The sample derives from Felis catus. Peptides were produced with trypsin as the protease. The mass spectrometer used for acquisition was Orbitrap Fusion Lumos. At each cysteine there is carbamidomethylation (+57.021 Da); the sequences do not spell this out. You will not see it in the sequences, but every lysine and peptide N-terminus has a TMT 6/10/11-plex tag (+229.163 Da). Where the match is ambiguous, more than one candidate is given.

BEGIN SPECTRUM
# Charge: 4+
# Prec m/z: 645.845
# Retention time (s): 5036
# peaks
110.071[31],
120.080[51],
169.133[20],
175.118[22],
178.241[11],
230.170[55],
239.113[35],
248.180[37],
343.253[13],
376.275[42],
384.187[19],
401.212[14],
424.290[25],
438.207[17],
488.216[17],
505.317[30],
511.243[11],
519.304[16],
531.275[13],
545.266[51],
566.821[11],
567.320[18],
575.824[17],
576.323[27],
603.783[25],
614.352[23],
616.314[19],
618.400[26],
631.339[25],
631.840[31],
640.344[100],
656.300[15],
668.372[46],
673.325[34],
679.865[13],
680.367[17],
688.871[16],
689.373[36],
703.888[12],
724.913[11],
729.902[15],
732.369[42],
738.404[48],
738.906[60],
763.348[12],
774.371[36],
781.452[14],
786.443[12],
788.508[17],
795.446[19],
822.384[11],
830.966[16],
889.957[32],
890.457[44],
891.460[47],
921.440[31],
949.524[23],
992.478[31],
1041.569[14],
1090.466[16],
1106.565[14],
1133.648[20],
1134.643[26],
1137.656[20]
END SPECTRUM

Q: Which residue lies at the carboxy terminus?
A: It is arginine (R).

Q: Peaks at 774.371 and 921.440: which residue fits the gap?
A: A gap of 147.069 fits phenylalanine (F), residue mass 147.068.

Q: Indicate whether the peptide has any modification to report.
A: No, none.

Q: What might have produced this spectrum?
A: HTPSLTVANEPVLAFTQGSPER - confident, 99%

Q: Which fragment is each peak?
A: 110.071 is imm(H), 120.080 is imm(F), 175.118 is y1, 230.170 is intact tag, 384.187 is y3-17, 401.212 is y3, 545.266 is y5, 566.821 is b9-18^2+, 575.824 is b9^2+, 631.339 is b10-18^2+, 631.840 is b10-18^2+ isotope, 640.344 is b10^2+, 656.300 is y6-17, 673.325 is y6, 679.865 is b11-18^2+, 680.367 is b11-18^2+ isotope, 688.871 is b11^2+, 738.404 is b12^2+, 738.906 is b12^2+ isotope, 774.371 is y7, 921.440 is y8, 992.478 is y9

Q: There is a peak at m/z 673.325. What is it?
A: You are looking at y6 at m/z 673.325, which corresponds to the last 6 residues (QGSPER), charge 1+.

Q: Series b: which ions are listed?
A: b9, b10, b11 and b12.

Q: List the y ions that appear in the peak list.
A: y1, y3, y5, y6, y7, y8 and y9.

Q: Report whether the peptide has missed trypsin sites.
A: Zero.